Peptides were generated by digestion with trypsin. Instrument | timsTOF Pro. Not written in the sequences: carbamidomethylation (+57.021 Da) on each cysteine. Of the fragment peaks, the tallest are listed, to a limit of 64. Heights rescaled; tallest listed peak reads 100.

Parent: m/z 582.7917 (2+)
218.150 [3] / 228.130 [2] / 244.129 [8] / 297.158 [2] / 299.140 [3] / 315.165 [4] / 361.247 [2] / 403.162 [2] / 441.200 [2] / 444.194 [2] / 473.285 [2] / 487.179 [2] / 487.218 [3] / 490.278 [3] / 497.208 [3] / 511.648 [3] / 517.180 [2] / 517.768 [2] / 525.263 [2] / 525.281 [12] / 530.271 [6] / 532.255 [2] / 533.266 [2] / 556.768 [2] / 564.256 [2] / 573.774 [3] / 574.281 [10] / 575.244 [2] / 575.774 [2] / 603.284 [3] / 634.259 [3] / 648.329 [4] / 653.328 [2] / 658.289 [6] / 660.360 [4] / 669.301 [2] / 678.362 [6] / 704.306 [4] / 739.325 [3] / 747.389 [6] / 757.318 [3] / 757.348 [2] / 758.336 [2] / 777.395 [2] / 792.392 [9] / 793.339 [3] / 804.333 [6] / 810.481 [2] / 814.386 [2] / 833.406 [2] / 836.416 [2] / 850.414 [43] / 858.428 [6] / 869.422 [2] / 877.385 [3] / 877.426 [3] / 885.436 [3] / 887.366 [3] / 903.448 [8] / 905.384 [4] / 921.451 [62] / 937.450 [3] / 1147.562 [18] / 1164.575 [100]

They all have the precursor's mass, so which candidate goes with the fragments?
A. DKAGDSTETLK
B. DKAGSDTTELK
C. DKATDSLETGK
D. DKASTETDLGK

Answer: A
The b and y ions that match come to 11 for A, 7 for B, 5 for C and 5 for D.

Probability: 0.99
Peak assignments:
m/z 244.129: b2
m/z 297.158: b3-H2O
m/z 315.165: b3
m/z 361.247: y3
m/z 444.194: b9-H2O^2
m/z 487.218: b5
m/z 490.278: y4
m/z 525.281: y10^2
m/z 573.774: parent-H2O^2
m/z 574.281: parent-NH3^2
m/z 660.360: y6-H2O
m/z 678.362: y6
m/z 804.333: b8
m/z 850.414: y8
m/z 877.385: a9
m/z 887.366: b9-H2O
m/z 903.448: y9-H2O
m/z 905.384: b9
m/z 921.451: y9
m/z 1164.575: parent